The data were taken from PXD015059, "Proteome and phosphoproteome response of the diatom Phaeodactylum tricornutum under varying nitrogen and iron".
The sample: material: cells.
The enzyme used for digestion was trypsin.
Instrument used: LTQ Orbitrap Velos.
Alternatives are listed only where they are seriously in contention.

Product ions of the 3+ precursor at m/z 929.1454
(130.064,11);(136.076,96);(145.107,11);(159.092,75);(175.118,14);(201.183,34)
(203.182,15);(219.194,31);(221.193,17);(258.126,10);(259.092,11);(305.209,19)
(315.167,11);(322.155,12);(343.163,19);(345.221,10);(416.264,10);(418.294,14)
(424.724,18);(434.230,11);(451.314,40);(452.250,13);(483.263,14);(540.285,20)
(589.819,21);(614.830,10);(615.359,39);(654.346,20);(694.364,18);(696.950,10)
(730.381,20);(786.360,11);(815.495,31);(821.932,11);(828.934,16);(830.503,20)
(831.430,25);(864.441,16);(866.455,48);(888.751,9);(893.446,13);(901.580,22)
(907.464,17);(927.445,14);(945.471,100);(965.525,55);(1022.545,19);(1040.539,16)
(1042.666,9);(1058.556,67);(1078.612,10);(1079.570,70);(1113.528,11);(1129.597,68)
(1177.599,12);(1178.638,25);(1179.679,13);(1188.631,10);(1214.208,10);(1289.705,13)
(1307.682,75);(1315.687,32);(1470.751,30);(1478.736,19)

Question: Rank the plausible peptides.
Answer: [iTRAQ8plex]-M[Oxidation]LETAVGGVEYWAINTDAQALGR
Estimated confidence: confident, 99%

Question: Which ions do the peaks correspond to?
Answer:
mz,ion
136.08,Y immonium
159.09,W immonium
175.12,y1
343.16,int GGVE
345.22,y3
416.26,y4
452.25,b1
615.36,y6
694.36,b3
730.38,y7
831.43,y8
866.46,b5
945.47,y9
965.53,b6
1022.55,b7
1040.54,y10-18
1058.56,y10
1079.57,b8
1129.60,y11
1178.64,b9
1307.68,b10
1315.69,y12
1470.75,b11
1478.74,y13

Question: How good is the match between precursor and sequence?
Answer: m/z (calc) = 929.1426; error = +3.0 ppm.

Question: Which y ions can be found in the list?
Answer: y1, y3, y4, y6, y7, y8, y9, y10, y11, y12 and y13.

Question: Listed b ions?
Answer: b1, b3, b5, b6, b7, b8, b9, b10 and b11.